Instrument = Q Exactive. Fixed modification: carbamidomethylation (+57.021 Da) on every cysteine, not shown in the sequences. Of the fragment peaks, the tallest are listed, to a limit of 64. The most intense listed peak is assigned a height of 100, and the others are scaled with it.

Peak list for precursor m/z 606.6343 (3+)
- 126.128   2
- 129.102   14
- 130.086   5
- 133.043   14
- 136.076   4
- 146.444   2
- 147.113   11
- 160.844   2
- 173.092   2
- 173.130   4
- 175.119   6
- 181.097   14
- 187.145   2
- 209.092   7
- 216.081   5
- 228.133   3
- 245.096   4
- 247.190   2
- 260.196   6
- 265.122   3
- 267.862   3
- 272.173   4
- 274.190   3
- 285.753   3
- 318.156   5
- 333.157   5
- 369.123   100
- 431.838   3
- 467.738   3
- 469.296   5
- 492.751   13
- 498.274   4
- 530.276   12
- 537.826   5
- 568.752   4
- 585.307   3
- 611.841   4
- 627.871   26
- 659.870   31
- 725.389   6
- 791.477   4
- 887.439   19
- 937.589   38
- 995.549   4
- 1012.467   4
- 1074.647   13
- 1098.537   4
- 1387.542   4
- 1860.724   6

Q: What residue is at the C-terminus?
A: K, that is, lysine.

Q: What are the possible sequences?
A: [-17.0265]-QPCMPM[+15.9949]HPDRPLVIK
How sure: 98%
Alternatives: n/a

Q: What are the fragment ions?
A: 129.102: y1-18, 130.086: y1-17, 133.043: C(cam) immonium, 147.113: y1, 181.097: a2, 209.092: b2, 245.096: int(PM[+15.9949]), 260.196: y2, 369.123: b3, 469.296: y8^2, 537.826: y9^2, 585.307: precursor-64^3, 627.871: y11-64^2, 659.870: y11^2, 725.389: y12^2, 937.589: y8, 1074.647: y9

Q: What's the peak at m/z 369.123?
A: The peak at m/z 369.123 is b3: the first 3 residues (QPC), charge 1+.

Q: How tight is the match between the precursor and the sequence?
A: The m/z calculates to 606.6335, so the error is +1.3 ppm.